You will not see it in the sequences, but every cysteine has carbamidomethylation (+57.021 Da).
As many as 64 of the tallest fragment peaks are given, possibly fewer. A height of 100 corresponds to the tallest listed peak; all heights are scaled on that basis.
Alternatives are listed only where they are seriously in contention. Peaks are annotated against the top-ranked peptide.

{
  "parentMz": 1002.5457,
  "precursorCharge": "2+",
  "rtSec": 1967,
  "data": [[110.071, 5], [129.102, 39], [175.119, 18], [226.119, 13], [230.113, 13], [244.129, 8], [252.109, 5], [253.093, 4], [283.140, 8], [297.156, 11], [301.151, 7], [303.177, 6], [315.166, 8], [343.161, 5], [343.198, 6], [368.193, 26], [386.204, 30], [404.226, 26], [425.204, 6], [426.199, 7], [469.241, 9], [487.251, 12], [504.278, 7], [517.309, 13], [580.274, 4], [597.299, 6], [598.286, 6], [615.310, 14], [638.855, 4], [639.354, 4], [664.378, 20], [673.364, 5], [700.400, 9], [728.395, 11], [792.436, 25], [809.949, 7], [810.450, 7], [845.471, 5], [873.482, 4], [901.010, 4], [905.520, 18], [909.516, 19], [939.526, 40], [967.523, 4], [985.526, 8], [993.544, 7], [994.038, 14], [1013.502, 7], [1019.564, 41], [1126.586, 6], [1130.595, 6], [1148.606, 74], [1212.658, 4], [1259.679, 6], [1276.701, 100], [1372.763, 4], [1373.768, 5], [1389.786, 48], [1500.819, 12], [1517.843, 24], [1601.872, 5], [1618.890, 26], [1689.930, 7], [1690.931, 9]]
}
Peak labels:
mz,ion
175.119,y1
303.177,y2
404.226,y3
517.309,y4
664.378,y5
792.436,y6
905.520,y7
1019.564,y8
1148.606,y9
1276.701,y10
638.855,y10(2+)
1389.786,y11
1517.843,y12
1618.890,y13
809.949,y13(2+)
1689.930,y14
845.471,y14(2+)
909.516,y15(2+)
315.166,b3
386.204,b4
487.251,b5
615.310,b6
728.395,b7
985.526,b9
1212.658,b11
1130.595,y9-H2O
1259.679,y10-NH3
1372.763,y11-NH3
1500.819,y12-NH3
1601.872,y13-NH3
901.010,y15-NH3(2+)
297.156,b3-H2O
368.193,b4-H2O
469.241,b5-H2O
597.299,b6-H2O
598.286,b6-NH3
967.523,b9-H2O
700.400,a7
993.544,prec-H2O(2+)
994.038,prec-NH3(2+)
230.113,int TQ
244.129,int DK
283.140,int ATQ-H2O
301.151,int ATQ
343.198,int TQI
639.354,y10(2+) iso1
810.450,y13(2+) iso1
1373.768,y11-NH3 iso1
1690.931,y14 iso1
Rank 1: ADKATQIKENIQFITQR, very strong, 99%
Formula: C87H146N26O28; Precursor error: -1.6 ppm; Explained intensity: 83%; Bond coverage: 15 of 16; Residues the ladder does not order: A1-D2

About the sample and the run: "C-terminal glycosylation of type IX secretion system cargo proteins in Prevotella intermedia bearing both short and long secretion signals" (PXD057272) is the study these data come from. Material from Prevotella intermedia ATCC 25611 = DSM 20706 was analysed. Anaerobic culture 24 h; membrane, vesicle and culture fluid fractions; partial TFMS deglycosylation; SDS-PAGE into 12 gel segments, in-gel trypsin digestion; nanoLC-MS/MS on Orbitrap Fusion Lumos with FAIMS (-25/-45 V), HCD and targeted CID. Conditions of this sample: strain: ATCC 25611; medium: brain-heart infusion and tryptic soy broth with hemin, vitamin K and cysteine; time: 24 h growth. Proteins were cut into peptides with trypsin. Tandem mass spectra were obtained on Orbitrap Fusion Lumos.